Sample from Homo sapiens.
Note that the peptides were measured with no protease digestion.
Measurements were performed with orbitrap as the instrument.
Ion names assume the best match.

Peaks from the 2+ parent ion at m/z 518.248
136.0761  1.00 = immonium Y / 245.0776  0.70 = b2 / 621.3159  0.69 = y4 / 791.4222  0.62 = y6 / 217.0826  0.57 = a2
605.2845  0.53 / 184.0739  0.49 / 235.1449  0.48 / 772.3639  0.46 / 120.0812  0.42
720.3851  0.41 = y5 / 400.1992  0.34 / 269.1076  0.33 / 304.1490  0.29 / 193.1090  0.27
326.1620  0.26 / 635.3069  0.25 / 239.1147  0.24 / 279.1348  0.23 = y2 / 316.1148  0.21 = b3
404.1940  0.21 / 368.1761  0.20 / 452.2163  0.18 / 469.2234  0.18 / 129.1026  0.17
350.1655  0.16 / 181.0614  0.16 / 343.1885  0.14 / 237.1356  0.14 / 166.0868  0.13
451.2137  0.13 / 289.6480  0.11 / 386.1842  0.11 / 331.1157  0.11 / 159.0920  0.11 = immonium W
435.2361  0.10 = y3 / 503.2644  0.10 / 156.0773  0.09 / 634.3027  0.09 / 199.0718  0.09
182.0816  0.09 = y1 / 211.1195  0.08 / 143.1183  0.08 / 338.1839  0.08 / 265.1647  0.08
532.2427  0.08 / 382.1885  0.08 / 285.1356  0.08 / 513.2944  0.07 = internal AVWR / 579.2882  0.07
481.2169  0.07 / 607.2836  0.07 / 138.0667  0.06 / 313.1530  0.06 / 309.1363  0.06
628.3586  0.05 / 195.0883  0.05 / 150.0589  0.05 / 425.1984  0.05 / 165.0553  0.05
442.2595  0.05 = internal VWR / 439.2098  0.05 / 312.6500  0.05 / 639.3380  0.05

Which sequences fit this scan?
DEAVWRPY
Reliability: confident, 99%
Other possibilities: none
Probably co-isolated: YVHMVTHF, charge 2, m/z 517.25; its peaks: y1 (166.0868), b3 (400.1992), y3 (404.1940), y4 (503.2644), y5 (634.3027)